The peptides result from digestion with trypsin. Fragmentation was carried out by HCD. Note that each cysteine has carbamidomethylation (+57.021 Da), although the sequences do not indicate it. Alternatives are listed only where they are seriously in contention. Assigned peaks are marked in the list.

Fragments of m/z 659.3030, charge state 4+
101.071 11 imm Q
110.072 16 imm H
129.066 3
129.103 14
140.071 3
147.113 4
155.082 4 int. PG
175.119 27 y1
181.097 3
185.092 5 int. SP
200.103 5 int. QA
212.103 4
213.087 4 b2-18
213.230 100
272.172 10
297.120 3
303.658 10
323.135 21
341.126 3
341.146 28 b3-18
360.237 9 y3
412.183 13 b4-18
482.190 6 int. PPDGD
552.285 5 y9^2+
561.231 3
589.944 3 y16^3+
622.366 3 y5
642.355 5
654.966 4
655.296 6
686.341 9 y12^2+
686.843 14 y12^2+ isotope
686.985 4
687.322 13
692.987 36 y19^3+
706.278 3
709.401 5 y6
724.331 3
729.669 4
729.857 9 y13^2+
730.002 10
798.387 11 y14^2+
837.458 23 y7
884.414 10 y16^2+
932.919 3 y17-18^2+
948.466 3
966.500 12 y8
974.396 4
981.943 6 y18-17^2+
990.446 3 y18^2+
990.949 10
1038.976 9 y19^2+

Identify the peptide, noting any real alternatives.
  ETQAQPPDGDHSPGNHEQSYVGKR 0.99

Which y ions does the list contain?
y1, y3, y5, y6, y7, y8, y9, y12, y13, y14, y16, y18 and y19.

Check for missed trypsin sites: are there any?
The enzyme failed to cut after K23, giving a count of 1.

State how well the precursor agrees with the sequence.
A theoretical m/z of 659.3036 puts the error at -1.0 ppm.